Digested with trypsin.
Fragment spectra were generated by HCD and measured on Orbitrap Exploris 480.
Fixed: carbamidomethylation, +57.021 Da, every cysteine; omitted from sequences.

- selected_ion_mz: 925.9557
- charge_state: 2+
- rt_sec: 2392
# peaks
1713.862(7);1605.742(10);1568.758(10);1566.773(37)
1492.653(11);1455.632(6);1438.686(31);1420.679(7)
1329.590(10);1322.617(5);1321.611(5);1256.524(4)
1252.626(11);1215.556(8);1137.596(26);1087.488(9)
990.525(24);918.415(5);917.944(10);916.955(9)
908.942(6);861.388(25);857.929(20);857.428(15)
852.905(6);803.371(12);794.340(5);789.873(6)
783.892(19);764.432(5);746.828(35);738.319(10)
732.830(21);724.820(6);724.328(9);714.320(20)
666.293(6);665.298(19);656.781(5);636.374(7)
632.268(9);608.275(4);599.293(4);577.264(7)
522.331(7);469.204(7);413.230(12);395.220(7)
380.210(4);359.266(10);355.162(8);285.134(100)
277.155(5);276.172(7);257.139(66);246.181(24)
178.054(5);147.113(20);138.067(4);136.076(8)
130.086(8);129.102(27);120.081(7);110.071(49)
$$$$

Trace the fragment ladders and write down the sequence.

The precursor's neutral mass is 1849.897 Da, given m/z 925.9557 and charge 2+.

y ladder from the C-terminus, baseline water + proton = 19.018:
y1 147.113: +128.095 = K
y2 246.181: +99.068 = V
y3 359.266: +113.085 = L/I
y4 522.331: +163.065 = Y
y5 636.374: +114.043 = N
y6 764.432: +128.058 = Q
y8 990.525: +226.093 = perhaps E + P (order unknown)
y9 1137.596: +147.071 = F
y10 1252.626: +115.030 = D
y? 1438.686: +186.060 = perhaps W, or A + D, or E + G (order unknown)
y? 1566.773: +128.087 = K
Whole peptide (MH+) minus the last y ion: 284.13 = perhaps F + H (order unknown)

b ladder (N-terminus first), start = proton (1.007):
b2 285.134: +284.127 = perhaps F + H (order unknown)
b3 413.230: +128.096 = K
b? 599.293: +186.063 = perhaps W, or A + D, or E + G (order unknown)
b? 714.320: +115.027 = D
b? 861.388: +147.068 = F
b? 1087.488: +226.100 = perhaps E + P (order unknown)
b? 1215.556: +128.068 = Q
b? 1329.590: +114.034 = N
b? 1492.653: +163.063 = Y
b? 1605.742: +113.089 = L/I
Remainder from the last b ion to MH+ minus water: 227.15 = perhaps A + R, or K + V (order unknown)

From these steps alone: <284.127>K<186.063>DF<226.100>QNYLVK. Leu and Ile weigh the same, so both are written L.

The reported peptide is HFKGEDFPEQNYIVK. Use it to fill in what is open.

Gap 284.127 -> HF (284.127)
Gap 186.063 -> GE (186.064)
Gap 226.100 -> PE (226.095)
Whole peptide: calculated 1849.900 Da, measured 1849.897.

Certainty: 0.99
Peak identities: 147.11: y1, 246.18: y2, 359.27: y3, 522.33: y4, 636.37: y5, 764.43: y6, 990.53: y8, 1137.60: y9, 1252.63: y10, 1438.69: y12, 1566.77: y13, 783.89: y13^2+, 1713.86: y14, 857.43: y14^2+, 285.13: b2, 413.23: b3, 599.29: b5, 714.32: b6, 861.39: b7, 1087.49: b9, 1215.56: b10, 608.28: b10^2+, 1329.59: b11, 665.30: b11^2+, 1492.65: b12, 746.83: b12^2+, 1605.74: b13, 803.37: b13^2+, 852.91: b14^2+, 129.10: y1-H2O, 130.09: y1-NH3, 1420.68: y12-H2O, 395.22: b3-H2O, 656.78: b11-NH3^2+, 738.32: b12-NH3^2+, 257.14: a2, 916.96: prec-H2O^2+, 276.17: int FK, 277.16: int YI, 355.16: int PEQ, 469.20: int PEQN, 632.27: int PEQNY, 110.07: imm. H, 120.08: imm. F, 136.08: imm. Y, 857.93: y14^2+ M+1